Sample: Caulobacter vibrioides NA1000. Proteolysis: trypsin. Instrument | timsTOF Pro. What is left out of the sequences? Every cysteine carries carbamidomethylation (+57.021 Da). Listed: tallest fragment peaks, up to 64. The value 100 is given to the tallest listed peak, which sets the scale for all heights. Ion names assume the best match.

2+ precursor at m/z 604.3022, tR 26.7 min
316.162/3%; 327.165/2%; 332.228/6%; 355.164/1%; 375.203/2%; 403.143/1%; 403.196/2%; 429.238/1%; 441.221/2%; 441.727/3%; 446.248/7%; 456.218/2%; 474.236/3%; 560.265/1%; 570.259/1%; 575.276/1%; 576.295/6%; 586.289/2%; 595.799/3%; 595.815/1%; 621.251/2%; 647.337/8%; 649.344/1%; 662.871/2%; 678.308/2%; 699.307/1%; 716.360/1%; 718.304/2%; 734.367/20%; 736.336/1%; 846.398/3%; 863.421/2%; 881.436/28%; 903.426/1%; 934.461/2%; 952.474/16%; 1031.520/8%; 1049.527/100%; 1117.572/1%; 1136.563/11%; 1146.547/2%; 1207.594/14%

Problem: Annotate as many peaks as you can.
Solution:
y3	332.228
y5	576.295
y6	647.337
y7	734.367
y8	881.436
y8^2+	441.221
y9	952.474
y10	1049.527
y11	1136.563
b4	327.165
b5	474.236
y7-H2O	716.360
y8-H2O	863.421
y9-H2O	934.461
y10-H2O	1031.520
y11-NH3^2+	560.265
b5-H2O	456.218
parent	1207.594
internal-SAED	403.143
internal-SPAF	403.196

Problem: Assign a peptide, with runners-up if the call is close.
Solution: {"ASPAFSAEDKGK": "near certain"}

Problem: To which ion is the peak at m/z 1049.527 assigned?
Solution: That peak, m/z 1049.527, is y10: the last 10 residues (PAFSAEDKGK), charge 1+.

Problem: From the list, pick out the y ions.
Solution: y3, y5, y6, y7, y8, y9, y10 and y11.